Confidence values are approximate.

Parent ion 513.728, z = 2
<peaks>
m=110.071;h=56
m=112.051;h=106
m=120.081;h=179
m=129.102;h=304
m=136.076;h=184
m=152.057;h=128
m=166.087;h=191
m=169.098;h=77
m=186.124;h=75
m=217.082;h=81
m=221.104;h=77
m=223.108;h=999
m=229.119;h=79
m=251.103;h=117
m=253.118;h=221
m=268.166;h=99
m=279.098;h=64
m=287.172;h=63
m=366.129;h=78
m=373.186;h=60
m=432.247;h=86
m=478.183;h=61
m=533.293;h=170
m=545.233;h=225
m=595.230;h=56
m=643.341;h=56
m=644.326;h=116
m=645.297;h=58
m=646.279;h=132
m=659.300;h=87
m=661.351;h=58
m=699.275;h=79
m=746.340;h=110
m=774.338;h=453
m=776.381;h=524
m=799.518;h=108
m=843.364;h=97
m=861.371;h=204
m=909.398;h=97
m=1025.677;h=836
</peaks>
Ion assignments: y1 at 166.087, y2 at 253.118, b3 at 373.186, b5 at 545.233, b6 at 646.279, b7 at 774.338, b8 at 861.371, b8-H2O at 843.364, a7 at 746.340, Imm-F at 120.081
Rank 1: RESGDTQSF
Confidence: secure
Modified residues: none | Molecular formula: C41H63N13O18 | Calculated monoisotopic mass: 1025.4414 Da | Matched intensity: 27% | Bond coverage: 5 of 8 | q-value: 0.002 | Precursor neutral mass: 1025.441 Da
Another precursor seems to contribute: SYDQTGKEV, 2+, precursor 513.74. Ions: b2 at 251.103, b3 at 366.129, y4 at 432.247, y5 at 533.293, y6 at 661.351, y7 at 776.381, b8 at 909.398

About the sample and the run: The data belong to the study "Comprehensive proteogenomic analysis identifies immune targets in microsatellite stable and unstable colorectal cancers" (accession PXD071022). Sample from Homo sapiens. The sample: material: primary tumor tissue (sigmoid colon); clinical group: colon adenocarcinoma; extract: HLA class I peptides (W6/32 immunoprecipitation). Protease: none. What were the spectra measured on? Orbitrap Ascend.